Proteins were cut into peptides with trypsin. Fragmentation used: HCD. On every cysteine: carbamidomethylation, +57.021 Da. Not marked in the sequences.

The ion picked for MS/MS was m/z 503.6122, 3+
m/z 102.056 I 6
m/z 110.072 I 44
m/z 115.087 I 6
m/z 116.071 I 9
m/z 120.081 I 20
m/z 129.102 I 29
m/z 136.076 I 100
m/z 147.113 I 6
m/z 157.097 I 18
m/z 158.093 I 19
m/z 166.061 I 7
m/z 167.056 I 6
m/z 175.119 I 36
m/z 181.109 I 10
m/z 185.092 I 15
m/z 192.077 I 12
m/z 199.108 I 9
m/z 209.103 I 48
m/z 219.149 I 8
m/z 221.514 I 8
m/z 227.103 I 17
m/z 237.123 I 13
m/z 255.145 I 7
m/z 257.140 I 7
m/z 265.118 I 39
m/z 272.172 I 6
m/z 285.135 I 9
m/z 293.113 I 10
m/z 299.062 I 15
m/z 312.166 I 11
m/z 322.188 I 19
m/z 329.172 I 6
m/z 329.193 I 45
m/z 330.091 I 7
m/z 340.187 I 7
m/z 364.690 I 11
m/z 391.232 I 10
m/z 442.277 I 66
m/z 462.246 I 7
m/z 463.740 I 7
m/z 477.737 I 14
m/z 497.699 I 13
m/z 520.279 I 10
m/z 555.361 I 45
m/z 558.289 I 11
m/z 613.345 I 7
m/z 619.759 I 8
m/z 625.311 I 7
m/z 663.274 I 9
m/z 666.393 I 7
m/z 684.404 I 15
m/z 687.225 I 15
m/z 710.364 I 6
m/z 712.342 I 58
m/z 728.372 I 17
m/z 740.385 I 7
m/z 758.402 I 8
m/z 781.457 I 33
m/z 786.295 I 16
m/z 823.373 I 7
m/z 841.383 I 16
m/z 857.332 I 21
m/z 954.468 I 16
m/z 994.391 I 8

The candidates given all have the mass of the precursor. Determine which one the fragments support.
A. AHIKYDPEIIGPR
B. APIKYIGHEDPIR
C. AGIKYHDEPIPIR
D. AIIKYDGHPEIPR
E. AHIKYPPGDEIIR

A. Matched ions (b and y): 15 for A, 1 for B, 1 for C, 2 for D and 4 for E.

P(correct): 99%
Peak labels: 102.056 [immonium E], 110.072 [immonium H], 136.076 [immonium Y], 158.093 [y1-NH3], 175.119 [y1], 181.109 [a2], 199.108 [internal PE-CO], 209.103 [b2], 227.103 [internal PE], 255.145 [y2-NH3], 272.172 [y2], 312.166 [y3-NH3], 322.188 [b3], 329.193 [y3], 340.187 [internal PEI], 364.690 [b6^2+], 391.232 [y7^2+], 442.277 [y4], 477.737 [b8^2+], 520.279 [internal IKYD], 555.361 [y5], 613.345 [b5], 666.393 [y6-H2O], 684.404 [y6], 710.364 [b6-H2O], 728.372 [b6], 781.457 [y7], 954.468 [b8]